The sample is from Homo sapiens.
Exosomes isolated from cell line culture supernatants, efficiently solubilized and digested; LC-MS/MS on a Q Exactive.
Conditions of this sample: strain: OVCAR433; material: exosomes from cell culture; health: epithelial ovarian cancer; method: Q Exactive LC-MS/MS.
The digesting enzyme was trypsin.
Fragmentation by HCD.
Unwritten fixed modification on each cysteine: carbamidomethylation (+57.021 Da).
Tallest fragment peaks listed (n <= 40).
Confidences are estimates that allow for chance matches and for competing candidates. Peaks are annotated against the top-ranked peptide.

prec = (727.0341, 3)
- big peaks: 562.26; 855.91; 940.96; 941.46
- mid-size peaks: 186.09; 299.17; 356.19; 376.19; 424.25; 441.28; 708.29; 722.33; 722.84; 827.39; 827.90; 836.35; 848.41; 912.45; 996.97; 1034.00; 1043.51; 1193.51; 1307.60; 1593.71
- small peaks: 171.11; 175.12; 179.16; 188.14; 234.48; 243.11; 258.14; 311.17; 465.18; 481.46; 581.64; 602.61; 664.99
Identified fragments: 708.29 (y6), 836.35 (y7 +Q), 1193.51 (y10 +N(+0.98)EI), 722.33 (y12(2+) +HL), 827.39 (y14(2+) +PI), 855.91 (y15(2+) +G), 912.45 (y16(2+) +I), 940.96 (y17(2+) +G), 171.11 (b2 +LG), 299.17 (b3 +Q), 356.19 (b4 +G), 258.14 (y2-H2O), 186.09 (internal GQ), 243.11 (internal GQG), 827.90 (y14(2+) iso1), 941.46 (y17(2+) iso1)
Candidates, best first: {"LGQGIGPIHLN(+0.98)EIQCTGNEK": "moderate, 80%", "LGQGIGPIHLNEIQ(+0.98)CTGNEK": "very low, 10%"}
These differ only in where the modification sits.
From protein: Lysyl oxidase homolog 2 (LOXL2, Q9Y4K0)
Observed mass: 2178.080 Da